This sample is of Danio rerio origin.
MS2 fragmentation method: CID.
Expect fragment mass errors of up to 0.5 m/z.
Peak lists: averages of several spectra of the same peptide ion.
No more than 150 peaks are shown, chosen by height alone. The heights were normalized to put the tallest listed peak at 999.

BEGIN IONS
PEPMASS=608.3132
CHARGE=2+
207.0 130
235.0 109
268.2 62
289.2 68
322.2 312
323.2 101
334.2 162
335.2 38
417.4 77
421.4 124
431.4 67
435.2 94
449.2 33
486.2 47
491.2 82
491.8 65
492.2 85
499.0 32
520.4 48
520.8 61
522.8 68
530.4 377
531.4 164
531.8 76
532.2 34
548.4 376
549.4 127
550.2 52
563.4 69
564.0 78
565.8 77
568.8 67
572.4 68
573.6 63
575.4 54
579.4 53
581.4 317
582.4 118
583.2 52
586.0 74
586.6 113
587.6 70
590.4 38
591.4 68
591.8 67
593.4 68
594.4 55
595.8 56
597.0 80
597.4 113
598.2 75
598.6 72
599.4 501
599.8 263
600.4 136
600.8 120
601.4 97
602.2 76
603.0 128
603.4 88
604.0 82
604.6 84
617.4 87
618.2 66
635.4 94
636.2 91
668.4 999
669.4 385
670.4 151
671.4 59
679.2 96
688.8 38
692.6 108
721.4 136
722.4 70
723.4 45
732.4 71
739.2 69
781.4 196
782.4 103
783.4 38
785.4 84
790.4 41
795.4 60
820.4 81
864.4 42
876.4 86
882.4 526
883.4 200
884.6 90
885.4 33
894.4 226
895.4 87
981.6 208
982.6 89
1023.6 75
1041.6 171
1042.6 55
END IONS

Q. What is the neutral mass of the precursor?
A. 1214.612 Da, from (m/z − 1.00728) × 2.

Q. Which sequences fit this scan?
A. AYVTLSC(+57.02)VFR, probability 99%

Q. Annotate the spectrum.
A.
ion	m/z
y5	668.4
y7	882.4
prec-H2O^2+	599.4
y5 isotope	669.4
b5-H2O	530.4
b5	548.4
y4	581.4
y2	322.2
b8	894.4
y8	981.6
y7 isotope	883.4
y6	781.4
b9	1041.6
b5-H2O isotope	531.4
b3	334.2
a2	207.0
b5 isotope	549.4
y3	421.4
y4 isotope	582.4
b2	235.0
y6 isotope	782.4
b6	635.4
b4	435.2
y8 isotope	982.6
b8 isotope	895.4
b6-H2O	617.4
b8-H2O	876.4
b4-H2O	417.4
b9-H2O	1023.6
y4-H2O	563.4
b7	795.4
b9 isotope	1042.6

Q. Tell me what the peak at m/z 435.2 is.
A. The ion b4 gives the peak at m/z 435.2; it corresponds to the first 4 residues (AYVT), charge 1+.